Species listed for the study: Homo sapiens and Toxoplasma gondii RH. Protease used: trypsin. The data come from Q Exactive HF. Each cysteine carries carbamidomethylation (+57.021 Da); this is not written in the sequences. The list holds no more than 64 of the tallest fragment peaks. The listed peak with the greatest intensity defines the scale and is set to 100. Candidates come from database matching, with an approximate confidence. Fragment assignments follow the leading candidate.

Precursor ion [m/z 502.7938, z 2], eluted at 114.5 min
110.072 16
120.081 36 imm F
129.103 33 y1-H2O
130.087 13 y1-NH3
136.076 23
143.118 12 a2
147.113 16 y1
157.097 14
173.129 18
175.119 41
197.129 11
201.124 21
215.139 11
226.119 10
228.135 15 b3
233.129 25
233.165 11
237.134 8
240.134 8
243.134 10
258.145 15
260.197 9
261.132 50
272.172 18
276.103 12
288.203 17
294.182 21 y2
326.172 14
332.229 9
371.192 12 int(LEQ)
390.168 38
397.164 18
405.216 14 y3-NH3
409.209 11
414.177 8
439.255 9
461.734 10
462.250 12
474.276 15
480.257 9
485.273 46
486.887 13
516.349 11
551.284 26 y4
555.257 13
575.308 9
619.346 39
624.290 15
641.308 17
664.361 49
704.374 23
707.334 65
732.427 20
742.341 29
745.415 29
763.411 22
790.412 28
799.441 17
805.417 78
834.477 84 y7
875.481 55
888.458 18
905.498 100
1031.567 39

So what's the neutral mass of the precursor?
With 1.00728 as the proton mass, (m/z − 1.00728) × 2 = 1003.573 Da.

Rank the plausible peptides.
VAGLLEQFK
Confidence in the match: 99%
Other candidates: nothing close

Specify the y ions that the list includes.
y1, y2, y4 and y7.